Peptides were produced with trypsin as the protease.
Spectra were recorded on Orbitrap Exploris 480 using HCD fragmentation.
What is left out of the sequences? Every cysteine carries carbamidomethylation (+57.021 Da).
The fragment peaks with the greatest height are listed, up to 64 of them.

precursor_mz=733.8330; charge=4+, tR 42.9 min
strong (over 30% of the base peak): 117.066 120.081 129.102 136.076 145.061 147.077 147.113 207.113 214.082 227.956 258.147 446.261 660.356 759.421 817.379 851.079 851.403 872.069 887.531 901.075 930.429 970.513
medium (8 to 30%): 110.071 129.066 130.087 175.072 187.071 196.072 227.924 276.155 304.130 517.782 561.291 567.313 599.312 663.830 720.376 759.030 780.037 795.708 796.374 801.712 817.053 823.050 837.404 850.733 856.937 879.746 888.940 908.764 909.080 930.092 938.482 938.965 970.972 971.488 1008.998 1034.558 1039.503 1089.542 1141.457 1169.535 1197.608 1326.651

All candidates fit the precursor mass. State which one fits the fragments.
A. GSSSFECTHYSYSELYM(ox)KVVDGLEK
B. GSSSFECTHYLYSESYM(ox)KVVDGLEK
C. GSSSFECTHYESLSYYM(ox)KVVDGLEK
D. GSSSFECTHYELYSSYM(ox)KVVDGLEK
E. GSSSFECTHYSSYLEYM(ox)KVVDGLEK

E, GSSSFECTHYSSYLEYM(ox)KVVDGLEK. b and y ions that find a matching peak: 21 for A, 20 for B, 20 for C, 20 for D and 23 for E.

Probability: 0.99
Ion assignments: {"y1": 147.11, "y2": 276.16, "y4": 446.26, "y5": 561.29, "y6": 660.36, "y7": 759.42, "y8": 887.53, "y9": 1034.56, "y9++": 517.78, "y10": 1197.61, "y10++": 599.31, "y11": 1326.65, "y11++": 663.83, "y12++": 720.38, "y15++": 888.94, "y18++": 1089.54, "y19++": 1169.54, "y19+++": 780.04, "y20+++": 823.05, "y21+++": 872.07, "y22+++": 901.08, "y23+++": 930.09, "b2": 145.06, "y1-H2O": 129.10, "y1-NH3": 130.09, "y2-H2O": 258.15, "y10-CH4SO++": 567.31, "y15-CH4SO++": 856.94, "b3-H2O": 214.08, "a2": 117.07, "SS-CO internal": 147.08, "SS internal": 175.07, "imm(H)": 110.07, "imm(F)": 120.08, "imm(Y)": 136.08, "y23+++ isotope": 930.43}